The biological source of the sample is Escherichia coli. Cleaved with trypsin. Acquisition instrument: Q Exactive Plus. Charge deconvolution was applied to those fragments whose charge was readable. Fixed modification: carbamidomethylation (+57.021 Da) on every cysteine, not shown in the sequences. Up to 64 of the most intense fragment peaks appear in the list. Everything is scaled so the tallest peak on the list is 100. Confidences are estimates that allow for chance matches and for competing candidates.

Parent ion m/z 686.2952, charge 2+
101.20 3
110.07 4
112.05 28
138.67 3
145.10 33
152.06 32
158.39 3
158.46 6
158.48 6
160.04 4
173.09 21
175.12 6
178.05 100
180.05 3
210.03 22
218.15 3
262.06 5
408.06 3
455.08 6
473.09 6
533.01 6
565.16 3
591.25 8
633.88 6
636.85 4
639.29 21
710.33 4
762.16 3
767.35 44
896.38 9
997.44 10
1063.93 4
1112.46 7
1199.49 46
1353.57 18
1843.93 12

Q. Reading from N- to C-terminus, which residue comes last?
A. R, that is, arginine.

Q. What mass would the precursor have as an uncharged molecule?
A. The neutral mass is 1370.576 Da, from (m/z − 1.00728) × 2.

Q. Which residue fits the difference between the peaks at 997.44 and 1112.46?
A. The gap equals 115.02 and corresponds to aspartate (D), which has a residue mass of 115.03.

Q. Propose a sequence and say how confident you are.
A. {"TASDTEGAGEMFR": "firm, 99%"}

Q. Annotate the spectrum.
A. 1199.49 [y11] | 767.35 [y7] | 145.10 [a2] | 639.29 [y5] | 173.09 [b2] | 997.44 [y9] | 591.25 [y11-H2O²⁺] | 1112.46 [y10] | 175.12 [y1] | 710.33 [y6]

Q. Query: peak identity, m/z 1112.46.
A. The signal at m/z 1112.46 is annotated y10: the last 10 residues (DTEGAGEMFR), charge 1+.

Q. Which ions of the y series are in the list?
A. y1, y5, y6, y7, y9, y10 and y11.

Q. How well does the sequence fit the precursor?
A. Theory gives m/z 686.2959; the error is then -1.0 ppm.

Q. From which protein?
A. Asparagine--tRNA ligase (asnS, P58694), residues 166 to 178.